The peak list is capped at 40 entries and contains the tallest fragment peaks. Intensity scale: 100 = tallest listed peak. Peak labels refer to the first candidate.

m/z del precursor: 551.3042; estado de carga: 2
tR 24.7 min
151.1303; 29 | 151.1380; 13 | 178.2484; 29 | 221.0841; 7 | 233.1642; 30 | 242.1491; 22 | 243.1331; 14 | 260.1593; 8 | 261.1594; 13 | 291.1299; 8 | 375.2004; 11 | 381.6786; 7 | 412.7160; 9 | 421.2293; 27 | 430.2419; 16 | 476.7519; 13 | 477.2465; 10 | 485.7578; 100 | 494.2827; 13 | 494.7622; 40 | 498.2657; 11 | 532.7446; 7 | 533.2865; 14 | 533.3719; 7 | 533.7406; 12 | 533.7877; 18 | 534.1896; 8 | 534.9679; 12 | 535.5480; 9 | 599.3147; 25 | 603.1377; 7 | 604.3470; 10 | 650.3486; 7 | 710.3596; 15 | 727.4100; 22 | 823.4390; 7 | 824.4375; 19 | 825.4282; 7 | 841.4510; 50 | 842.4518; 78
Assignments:
233.1642 a2
242.1491 y2-H2O
243.1331 y2-NH3
260.1593 y2
261.1594 b2
375.2004 b3
412.7160 y7-NH3 2+
421.2293 y7 2+
476.7519 b8-H2O 2+
477.2465 b8-NH3 2+
485.7578 b8 2+
498.2657 y4
599.3147 y5
604.3470 b5
727.4100 y6
823.4390 y7-H2O
824.4375 b7-H2O
825.4282 b7-NH3
841.4510 y7
842.4518 b7
First choice: FLNKTTHQL
Assignment confidence: 0.99
Competing matches: nothing close
Calculated mass: 1100.5978 Da | Bond coverage: 6 of 8 | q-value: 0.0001 | Protein match: Trafficking protein particle complex subunit 11 (TRAPPC11, Q7Z392) | Neutral mass: 1100.594 Da

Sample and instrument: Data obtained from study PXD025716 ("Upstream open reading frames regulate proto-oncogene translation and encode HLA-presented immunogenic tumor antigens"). The sample derives from Homo sapiens. Sample conditions: material: CD34-enriched hematopoietic progenitor cells from mobilized blood; clinical group: benign (no hematological malignancy); extract: HLA class I peptides (W6/32 immunoaffinity); method: nano-LC-MS/MS, Orbitrap Fusion Lumos, CID, positive. Protease: none. These are CID spectra.